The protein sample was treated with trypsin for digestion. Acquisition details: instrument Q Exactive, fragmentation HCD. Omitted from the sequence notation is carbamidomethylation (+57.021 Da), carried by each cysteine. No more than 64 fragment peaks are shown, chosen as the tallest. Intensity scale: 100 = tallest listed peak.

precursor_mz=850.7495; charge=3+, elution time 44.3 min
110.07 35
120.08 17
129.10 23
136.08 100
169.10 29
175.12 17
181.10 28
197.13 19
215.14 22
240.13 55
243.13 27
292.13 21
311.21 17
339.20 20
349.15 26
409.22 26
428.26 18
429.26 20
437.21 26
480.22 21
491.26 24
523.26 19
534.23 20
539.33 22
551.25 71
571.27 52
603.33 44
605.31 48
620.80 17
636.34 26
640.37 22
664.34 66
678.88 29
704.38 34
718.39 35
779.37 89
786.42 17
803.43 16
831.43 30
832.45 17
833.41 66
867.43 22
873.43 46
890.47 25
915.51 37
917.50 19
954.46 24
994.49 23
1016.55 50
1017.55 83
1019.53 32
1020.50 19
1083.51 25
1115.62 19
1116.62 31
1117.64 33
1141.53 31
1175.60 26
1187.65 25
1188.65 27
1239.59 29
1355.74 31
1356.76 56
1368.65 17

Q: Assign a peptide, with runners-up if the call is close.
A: YLRPVSDYM[+15.9949]VAGVESYTPLM[+15.9949]AR - 0.99

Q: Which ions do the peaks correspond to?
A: y1 175.12 | y5 603.33 | y6 704.38 | y7 867.43 | y8 954.46 | y9 1083.51 | y11 1239.59 | b7 831.43 | b8 994.49 | b9 1141.53 | b9^2 571.27 | b10^2 620.80 | b12 1368.65 | y5-CH4SO 539.33 | y6-CH4SO 640.37 | y8-CH4SO 890.47 | y11-CH4SO 1175.60 | b15-H2O^2 833.41 | a7 803.43 | imm(Y) 136.08

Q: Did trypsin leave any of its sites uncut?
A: None were missed.

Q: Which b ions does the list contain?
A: b7, b8, b9, b10 and b12.